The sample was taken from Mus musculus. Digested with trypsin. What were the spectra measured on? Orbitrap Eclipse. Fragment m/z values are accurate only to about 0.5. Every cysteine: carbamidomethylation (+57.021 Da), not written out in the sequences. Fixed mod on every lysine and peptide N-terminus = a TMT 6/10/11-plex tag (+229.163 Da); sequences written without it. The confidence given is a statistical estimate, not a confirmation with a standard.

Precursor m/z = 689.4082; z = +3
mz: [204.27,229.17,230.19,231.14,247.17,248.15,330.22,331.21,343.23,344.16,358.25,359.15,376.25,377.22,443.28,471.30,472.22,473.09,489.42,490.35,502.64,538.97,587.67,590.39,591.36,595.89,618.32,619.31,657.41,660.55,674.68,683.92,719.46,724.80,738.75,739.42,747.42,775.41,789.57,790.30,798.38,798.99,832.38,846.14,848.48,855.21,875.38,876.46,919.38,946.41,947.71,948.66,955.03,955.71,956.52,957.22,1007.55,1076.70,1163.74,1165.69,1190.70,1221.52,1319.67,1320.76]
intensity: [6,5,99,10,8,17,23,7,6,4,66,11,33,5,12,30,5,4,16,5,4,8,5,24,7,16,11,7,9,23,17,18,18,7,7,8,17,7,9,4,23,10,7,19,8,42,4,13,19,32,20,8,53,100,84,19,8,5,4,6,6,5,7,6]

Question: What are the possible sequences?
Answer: QIFEENKETLK (confidence 0.99)

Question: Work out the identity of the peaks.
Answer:
330.22 → a1
358.25 → b1
359.15 → b1 13C
376.25 → y1
377.22 → y1 13C
443.28 → a2
471.30 → b2
472.22 → b2 13C
489.42 → y2
490.35 → y2 13C
538.97 → y5(2+)
590.39 → y3
591.36 → y3 13C
595.89 → y6(2+)
618.32 → b3
660.55 → y7(2+)
674.68 → b7(2+)
719.46 → y4
724.80 → y8(2+)
747.42 → b4
789.57 → b9(2+) or y9-H2O(2+)
798.38 → y9(2+)
846.14 → b10(2+) or y10-H2O(2+)
855.21 → y10(2+)
876.46 → b5
1076.70 → y5
1190.70 → y6

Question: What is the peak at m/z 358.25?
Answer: The ion b1 gives the peak at m/z 358.25; it corresponds to the first residue (Q), charge 1+.